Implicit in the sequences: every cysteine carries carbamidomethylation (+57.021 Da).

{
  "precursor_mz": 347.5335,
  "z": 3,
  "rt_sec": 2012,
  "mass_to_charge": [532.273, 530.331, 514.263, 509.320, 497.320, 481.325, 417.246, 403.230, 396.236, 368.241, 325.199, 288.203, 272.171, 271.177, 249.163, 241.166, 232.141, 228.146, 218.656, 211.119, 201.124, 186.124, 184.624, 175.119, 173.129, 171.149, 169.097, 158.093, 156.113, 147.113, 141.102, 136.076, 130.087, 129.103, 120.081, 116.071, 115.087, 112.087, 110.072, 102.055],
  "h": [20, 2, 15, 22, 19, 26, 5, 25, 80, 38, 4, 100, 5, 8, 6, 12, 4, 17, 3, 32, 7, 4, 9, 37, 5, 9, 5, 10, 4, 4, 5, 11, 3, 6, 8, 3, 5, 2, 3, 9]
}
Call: [-17.0265]-QKRIEQQK
Probability: 35%
Other possibilities: [-17.0265]-QKRLEQQK - 35%
Mass alone cannot separate the I and L versions.
Observed mass: 1039.579 Da
Interpreted peaks for the first candidate: 102.055 -> Imm-E; 112.087 -> Imm-R-NH3; 129.103 -> y1-H2O; 130.087 -> y1-NH3; 147.113 -> y1; 368.241 -> a3; 396.236 -> b3; 403.230 -> y3; 481.325 -> a4; 509.320 -> b4; 514.263 -> y4-H2O; 532.273 -> y4

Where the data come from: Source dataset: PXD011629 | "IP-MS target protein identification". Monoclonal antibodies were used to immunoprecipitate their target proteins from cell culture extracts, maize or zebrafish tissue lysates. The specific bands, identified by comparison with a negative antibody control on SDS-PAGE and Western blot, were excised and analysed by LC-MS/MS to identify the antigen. Recorded for this sample: material: SDS-PAGE gel band of immunoprecipitate; treatment: immunoprecipitation with monoclonal antibody; extract: antibody pull-down, in-gel digest. The proteins had been digested by trypsin. Ions fragmented via HCD.